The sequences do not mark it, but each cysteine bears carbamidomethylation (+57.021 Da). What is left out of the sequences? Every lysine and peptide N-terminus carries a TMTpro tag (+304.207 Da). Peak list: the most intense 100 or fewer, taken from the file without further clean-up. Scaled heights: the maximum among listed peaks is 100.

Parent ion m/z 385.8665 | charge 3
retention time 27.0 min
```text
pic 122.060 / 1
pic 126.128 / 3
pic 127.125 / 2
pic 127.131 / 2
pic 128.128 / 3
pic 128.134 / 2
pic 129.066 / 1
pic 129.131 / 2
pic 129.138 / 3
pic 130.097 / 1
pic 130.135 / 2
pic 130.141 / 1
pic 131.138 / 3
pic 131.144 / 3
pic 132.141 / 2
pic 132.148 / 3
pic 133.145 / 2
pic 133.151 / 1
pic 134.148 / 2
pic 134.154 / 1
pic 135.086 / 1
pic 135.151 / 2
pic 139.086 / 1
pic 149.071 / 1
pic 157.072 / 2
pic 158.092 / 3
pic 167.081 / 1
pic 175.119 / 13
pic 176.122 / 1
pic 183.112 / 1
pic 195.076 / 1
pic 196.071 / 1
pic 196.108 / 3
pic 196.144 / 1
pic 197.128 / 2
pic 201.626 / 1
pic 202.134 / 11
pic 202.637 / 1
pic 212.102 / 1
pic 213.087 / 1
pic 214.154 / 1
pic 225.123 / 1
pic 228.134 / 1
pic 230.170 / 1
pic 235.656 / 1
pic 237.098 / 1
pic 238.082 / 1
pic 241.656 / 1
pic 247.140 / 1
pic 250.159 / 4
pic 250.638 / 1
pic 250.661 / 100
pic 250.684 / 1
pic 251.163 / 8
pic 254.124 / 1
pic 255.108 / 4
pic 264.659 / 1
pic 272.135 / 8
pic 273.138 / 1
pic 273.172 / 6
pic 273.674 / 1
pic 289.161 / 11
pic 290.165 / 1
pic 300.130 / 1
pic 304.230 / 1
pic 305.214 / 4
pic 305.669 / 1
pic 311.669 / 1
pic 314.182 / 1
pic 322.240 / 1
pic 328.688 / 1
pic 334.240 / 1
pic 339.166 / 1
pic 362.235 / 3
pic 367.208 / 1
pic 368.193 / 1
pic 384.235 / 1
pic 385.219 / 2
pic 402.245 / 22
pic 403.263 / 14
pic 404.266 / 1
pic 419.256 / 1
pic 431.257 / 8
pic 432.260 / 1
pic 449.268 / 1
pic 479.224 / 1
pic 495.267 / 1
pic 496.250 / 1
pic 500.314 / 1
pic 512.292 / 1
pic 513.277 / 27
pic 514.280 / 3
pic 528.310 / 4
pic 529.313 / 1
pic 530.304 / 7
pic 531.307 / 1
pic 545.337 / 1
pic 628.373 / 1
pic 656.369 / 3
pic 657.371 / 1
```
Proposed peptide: GS[+79.9663]PQINR
Chance of being right: 0.99
Alternatives: none
PTMs: phosphorylation on S2 | Formula: C39[13C]7H80N13[15N]2O17P | Theoretical neutral mass: 1154.5770 Da | Error: +0.6 ppm | Share of listed intensity explained: 47% | From protein: Transmembrane and coiled-coil domains protein 1 (TMCC1, O94876) | Protein positions: 133-139 | Neutral mass: 1154.578 Da
Fragment ions:
- reporter, 126.128
- reporter, 127.125
- reporter, 127.131
- reporter, 128.128
- reporter, 128.134
- reporter, 129.131
- reporter, 129.138
- reporter, 130.135
- reporter, 130.141
- reporter, 131.138
- reporter, 131.144
- reporter, 132.141
- reporter, 132.148
- reporter, 133.145
- reporter, 133.151
- reporter, 134.148
- reporter, 134.154
- reporter, 135.151
- y1-NH3, 158.092
- y1, 175.119
- y1 13C, 176.122
- y3 2+, 201.626
- internal-IN, 228.134
- y2-NH3, 272.135
- y2-NH3 13C, 273.138
- y2, 289.161
- y2 13C, 290.165
- cleaved tag, 305.214
- y5-NH3 2+, 305.669
- y5 2+, 314.182
- a1, 334.240
- b1, 362.235
- y3-H2O, 384.235
- y3, 402.245
- b2-H3PO4, 431.257
- b2-H3PO4 13C, 432.260
- y4-H2O, 512.292
- y4-NH3, 513.277
- y4-NH3 13C, 514.280
- b3-H3PO4, 528.310
- b3-H3PO4 13C, 529.313
- y4, 530.304
- y4 13C, 531.307
- b4-H3PO4, 656.369
- b4-H3PO4 13C, 657.371

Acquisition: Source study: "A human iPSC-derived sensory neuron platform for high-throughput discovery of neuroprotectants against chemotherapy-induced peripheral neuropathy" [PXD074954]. Sample: Homo sapiens. The sample: run type: fraction series; extract: Fe-NTA phosphopeptide enrichment; fraction: 9. Protein cleavage by trypsin. Instrument = Orbitrap Ascend; fragmentation = HCD.